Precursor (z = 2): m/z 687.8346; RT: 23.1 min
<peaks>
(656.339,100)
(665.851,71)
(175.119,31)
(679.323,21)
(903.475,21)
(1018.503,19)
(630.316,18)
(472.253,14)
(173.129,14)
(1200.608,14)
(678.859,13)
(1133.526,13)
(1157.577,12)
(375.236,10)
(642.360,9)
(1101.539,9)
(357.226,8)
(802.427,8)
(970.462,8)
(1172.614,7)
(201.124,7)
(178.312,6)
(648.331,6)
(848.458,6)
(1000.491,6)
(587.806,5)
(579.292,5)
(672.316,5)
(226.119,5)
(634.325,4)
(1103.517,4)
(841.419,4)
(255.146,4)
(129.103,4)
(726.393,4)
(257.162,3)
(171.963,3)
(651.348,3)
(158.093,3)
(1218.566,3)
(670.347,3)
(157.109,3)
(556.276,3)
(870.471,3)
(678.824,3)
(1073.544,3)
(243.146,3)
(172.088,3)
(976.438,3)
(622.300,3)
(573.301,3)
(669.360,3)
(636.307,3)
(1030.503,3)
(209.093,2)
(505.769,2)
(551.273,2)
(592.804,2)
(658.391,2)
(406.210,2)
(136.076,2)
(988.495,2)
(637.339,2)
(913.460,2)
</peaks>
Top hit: RIEISSPC(cam)C(cam)PR
Match confidence: uncertain, 50%
Neutral mass: 1373.655 Da
Identified fragments:
  157.109 y1-H2O
  158.093 y1-NH3
  175.119 y1
  255.146 y2-NH3
  669.360 b6-NH3
  678.824 precursor-H2O++
  679.323 precursor-NH3++
  976.438 y8
  1103.517 b9
  1218.566 y10

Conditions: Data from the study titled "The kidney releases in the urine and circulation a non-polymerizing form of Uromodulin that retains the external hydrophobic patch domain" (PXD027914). Source species: Homo sapiens. Experimental condition: method: Orbitrap Fusion Lumos, trypsin digest, EThcD. The enzyme used for digestion was trypsin. Precursors were fragmented using HCD.